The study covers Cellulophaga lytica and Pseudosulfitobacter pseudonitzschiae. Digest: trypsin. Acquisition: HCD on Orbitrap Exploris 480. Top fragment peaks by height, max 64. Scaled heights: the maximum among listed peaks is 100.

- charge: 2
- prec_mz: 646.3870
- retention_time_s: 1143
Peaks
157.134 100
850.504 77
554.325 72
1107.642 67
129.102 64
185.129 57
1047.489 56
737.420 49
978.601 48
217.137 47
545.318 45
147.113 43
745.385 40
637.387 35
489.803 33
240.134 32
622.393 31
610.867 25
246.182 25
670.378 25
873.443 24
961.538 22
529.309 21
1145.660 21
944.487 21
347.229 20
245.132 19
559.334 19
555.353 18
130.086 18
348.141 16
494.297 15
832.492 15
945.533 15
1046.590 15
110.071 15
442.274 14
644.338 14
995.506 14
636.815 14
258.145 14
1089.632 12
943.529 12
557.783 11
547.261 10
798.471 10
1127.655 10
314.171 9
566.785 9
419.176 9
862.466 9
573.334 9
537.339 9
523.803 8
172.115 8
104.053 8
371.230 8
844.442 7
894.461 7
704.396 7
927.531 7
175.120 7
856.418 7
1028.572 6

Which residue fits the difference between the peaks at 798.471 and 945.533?
The observed gap, 147.062, agrees with the residue mass of phenylalanine (F), 147.068.

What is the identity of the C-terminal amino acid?
Lysine [K].

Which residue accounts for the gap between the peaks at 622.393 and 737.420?
Gap 115.027: aspartate (D), residue mass 115.027.

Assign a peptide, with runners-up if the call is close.
1. AIEKLDKFTVK (0.99)

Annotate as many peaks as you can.
y1-H2O at 129.102 | y1-NH3 at 130.086 | y1 at 147.113 | a2 at 157.134 | b2 at 185.129 | internal EK-H2O at 240.134 | y2 at 246.182 | internal EK at 258.145 | b3 at 314.171 | y3 at 347.229 | internal IEK at 371.230 | y8^2 at 489.803 | y4 at 494.297 | b9^2 at 523.803 | b5-H2O at 537.339 | y9-H2O^2 at 545.318 | y9^2 at 554.325 | b5 at 555.353 | b10^2 at 573.334 | y10^2 at 610.867 | y5 at 622.393 | b6 at 670.378 | y6 at 737.420 | b7 at 798.471 | y7-H2O at 832.492 | y7 at 850.504 | b8-H2O at 927.531 | b8 at 945.533 | y8 at 978.601 | b9-H2O at 1028.572 | b9 at 1046.590 | y9-H2O at 1089.632 | y9 at 1107.642 | b10-H2O at 1127.655 | b10 at 1145.660

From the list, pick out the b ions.
b2, b3, b5, b6, b7, b8, b9 and b10.

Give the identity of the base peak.
Ion: a2. m/z: 157.134. Corresponds to the first 2 residues (AI), charge 1+, minus CO.

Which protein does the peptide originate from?
Endothelin-converting enzyme 1 (Celly_1578, F0RA58, Cellulophaga lytica), residues 422 to 432.